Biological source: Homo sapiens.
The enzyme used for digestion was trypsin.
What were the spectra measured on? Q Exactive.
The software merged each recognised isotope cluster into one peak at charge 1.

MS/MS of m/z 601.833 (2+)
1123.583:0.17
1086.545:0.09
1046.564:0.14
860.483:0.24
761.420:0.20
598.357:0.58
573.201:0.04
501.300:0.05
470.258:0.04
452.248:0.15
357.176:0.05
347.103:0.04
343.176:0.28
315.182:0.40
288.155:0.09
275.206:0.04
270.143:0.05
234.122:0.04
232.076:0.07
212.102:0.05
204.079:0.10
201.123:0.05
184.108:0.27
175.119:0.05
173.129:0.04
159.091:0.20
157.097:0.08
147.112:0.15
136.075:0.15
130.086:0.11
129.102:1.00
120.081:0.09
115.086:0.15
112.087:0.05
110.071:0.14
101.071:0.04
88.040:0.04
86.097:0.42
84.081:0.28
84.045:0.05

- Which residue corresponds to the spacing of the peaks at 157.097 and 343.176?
  The spacing of 186.079 matches tryptophan (W), whose residue mass is 186.079.

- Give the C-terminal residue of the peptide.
  The residue is lysine (K).

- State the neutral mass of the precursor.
  1201.651 Da, where the mass equals 2 times (m/z − 1.00728).

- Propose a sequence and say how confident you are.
  [Carbamidomethyl]-VWVYPPEKK
Chance of being right: 0.85

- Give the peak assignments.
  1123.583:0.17 [unassigned]
1086.545:0.09 [unassigned]
1046.564:0.14 [y8]
860.483:0.24 [y7]
761.420:0.20 [y6]
598.357:0.58 [y5]
573.201:0.04 [unassigned]
501.300:0.05 [y4]
470.258:0.04 [unassigned]
452.248:0.15 [PPEK internal]
357.176:0.05 [unassigned]
347.103:0.04 [unassigned]
343.176:0.28 [b2]
315.182:0.40 [a2]
288.155:0.09 [unassigned]
275.206:0.04 [y2]
270.143:0.05 [unassigned]
234.122:0.04 [unassigned]
232.076:0.07 [unassigned]
212.102:0.05 [unassigned]
204.079:0.10 [unassigned]
201.123:0.05 [unassigned]
184.108:0.27 [unassigned]
175.119:0.05 [unassigned]
173.129:0.04 [unassigned]
159.091:0.20 [imm W]
157.097:0.08 [b1]
147.112:0.15 [y1]
136.075:0.15 [imm Y]
130.086:0.11 [y1-NH3]
129.102:1.00 [a1]
120.081:0.09 [unassigned]
115.086:0.15 [unassigned]
112.087:0.05 [unassigned]
110.071:0.14 [unassigned]
101.071:0.04 [unassigned]
88.040:0.04 [unassigned]
86.097:0.42 [unassigned]
84.081:0.28 [imm K-NH3]
84.045:0.05 [imm E-H2O]

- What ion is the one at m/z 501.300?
  At m/z 501.300 the ion is y4, which denotes the last 4 residues (PEKK), charge 1+.

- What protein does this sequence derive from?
  Hemopexin (HPX, P02790), residues 116 to 124.

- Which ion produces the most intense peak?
  m/z: 129.102 | Ion: a1 | Description: the first residue (V), charge 1+, minus CO

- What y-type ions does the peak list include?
  y1, y2, y4, y5, y6, y7 and y8.